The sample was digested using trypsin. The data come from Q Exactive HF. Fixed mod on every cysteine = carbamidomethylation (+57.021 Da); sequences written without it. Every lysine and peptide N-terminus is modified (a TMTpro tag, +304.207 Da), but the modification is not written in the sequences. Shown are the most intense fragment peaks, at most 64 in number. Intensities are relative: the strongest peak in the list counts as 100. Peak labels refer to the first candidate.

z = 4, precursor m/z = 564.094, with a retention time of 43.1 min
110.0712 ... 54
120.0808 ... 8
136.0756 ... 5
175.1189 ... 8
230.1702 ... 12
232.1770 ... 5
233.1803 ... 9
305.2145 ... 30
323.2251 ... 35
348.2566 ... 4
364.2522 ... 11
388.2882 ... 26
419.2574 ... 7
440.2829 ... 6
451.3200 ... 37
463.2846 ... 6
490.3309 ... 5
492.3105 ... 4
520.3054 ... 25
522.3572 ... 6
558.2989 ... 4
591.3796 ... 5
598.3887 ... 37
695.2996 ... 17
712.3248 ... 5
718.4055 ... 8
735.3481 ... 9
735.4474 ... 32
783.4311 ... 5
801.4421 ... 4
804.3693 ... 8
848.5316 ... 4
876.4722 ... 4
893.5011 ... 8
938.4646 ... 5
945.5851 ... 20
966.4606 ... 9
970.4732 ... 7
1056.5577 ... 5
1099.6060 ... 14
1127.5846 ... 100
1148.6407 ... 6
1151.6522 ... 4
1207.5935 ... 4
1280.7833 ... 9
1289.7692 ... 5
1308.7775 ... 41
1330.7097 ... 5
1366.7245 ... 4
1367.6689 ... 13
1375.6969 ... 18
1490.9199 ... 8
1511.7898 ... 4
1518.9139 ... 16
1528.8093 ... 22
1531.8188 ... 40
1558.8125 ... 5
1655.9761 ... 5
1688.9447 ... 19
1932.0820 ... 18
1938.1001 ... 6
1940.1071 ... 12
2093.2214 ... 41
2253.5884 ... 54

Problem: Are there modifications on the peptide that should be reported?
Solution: None to report.

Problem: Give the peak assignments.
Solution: 451.3200 y1 +K, 598.3887 y2 +F, 735.4474 y3 +H, 848.5316 y4 +L, 945.5851 y5 +P, 463.2846 b2 +GT, 520.3054 b3 +G, 718.4055 b5 +PT, 876.4722 b7 +TG, 1308.7775 b8 +K, 1518.9139 b10 +PL, 1655.9761 b11 +H, 801.4421 b6-H2O, 492.3105 a3, 1280.7833 a8, 1490.9199 a10, 591.3796 internal-TGK, 110.0712 imm(H), 120.0808 imm(F), 305.2145 whole tag

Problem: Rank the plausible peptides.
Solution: GTGPTTGKPLHFK - 99%